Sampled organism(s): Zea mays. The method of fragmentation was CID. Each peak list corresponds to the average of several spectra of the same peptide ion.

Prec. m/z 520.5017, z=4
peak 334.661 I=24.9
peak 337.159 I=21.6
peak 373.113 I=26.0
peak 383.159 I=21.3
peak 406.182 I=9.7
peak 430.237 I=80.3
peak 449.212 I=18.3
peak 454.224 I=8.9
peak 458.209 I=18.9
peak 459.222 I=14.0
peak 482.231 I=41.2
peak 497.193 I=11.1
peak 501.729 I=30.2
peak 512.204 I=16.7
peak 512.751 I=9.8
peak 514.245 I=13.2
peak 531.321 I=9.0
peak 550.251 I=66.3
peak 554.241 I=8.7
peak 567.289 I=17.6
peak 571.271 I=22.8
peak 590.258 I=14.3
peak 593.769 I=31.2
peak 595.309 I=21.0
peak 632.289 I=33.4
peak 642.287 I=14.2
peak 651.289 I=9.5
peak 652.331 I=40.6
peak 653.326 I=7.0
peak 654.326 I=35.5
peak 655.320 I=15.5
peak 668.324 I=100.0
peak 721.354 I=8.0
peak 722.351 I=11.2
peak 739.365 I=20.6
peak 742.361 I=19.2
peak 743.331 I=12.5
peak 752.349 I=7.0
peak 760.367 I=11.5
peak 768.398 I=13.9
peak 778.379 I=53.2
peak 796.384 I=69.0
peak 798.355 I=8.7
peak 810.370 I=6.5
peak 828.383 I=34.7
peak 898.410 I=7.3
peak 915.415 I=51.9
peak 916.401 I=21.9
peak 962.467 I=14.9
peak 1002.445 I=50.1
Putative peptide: GTSHVLGSGPSPSSSSSHPASR [99%]
PTMs: none
Chemical formula: C84H135N29O33
Matched intensity: 65%
Bond coverage: 15 of 21
Annotation:
peak 334.661 I=24.9 = ?
peak 337.159 I=21.6 = ?
peak 373.113 I=26.0 = ?
peak 383.159 I=21.3 = b4
peak 406.182 I=9.7 = y8-NH3++
peak 430.237 I=80.3 = y4
peak 449.212 I=18.3 = y9-H2O++
peak 454.224 I=8.9 = ?
peak 458.209 I=18.9 = y9++
peak 459.222 I=14.0 = y19++++
peak 482.231 I=41.2 = b5
peak 497.193 I=11.1 = ?
peak 501.729 I=30.2 = y10++
peak 512.204 I=16.7 = ?
peak 512.751 I=9.8 = ?
peak 514.245 I=13.2 = ?
peak 531.321 I=9.0 = ?
peak 550.251 I=66.3 = y11++
peak 554.241 I=8.7 = ?
peak 567.289 I=17.6 = y5
peak 571.271 I=22.8 = ?
peak 590.258 I=14.3 = ?
peak 593.769 I=31.2 = y12++
peak 595.309 I=21.0 = b6
peak 632.289 I=33.4 = ?
peak 642.287 I=14.2 = y13++
peak 651.289 I=9.5 = ?
peak 652.331 I=40.6 = b7
peak 653.326 I=7.0 = b7 iso1
peak 654.326 I=35.5 = y6
peak 655.320 I=15.5 = y6 iso1
peak 668.324 I=100.0 = ?
peak 721.354 I=8.0 = b8-H2O
peak 722.351 I=11.2 = ?
peak 739.365 I=20.6 = b8
peak 742.361 I=19.2 = ?
peak 743.331 I=12.5 = ?
peak 752.349 I=7.0 = ?
peak 760.367 I=11.5 = ?
peak 768.398 I=13.9 = a9
peak 778.379 I=53.2 = b9-H2O
peak 796.384 I=69.0 = b9
peak 798.355 I=8.7 = ?
peak 810.370 I=6.5 = y8-H2O
peak 828.383 I=34.7 = y8
peak 898.410 I=7.3 = ?
peak 915.415 I=51.9 = y9
peak 916.401 I=21.9 = ?
peak 962.467 I=14.9 = b11-H2O
peak 1002.445 I=50.1 = y10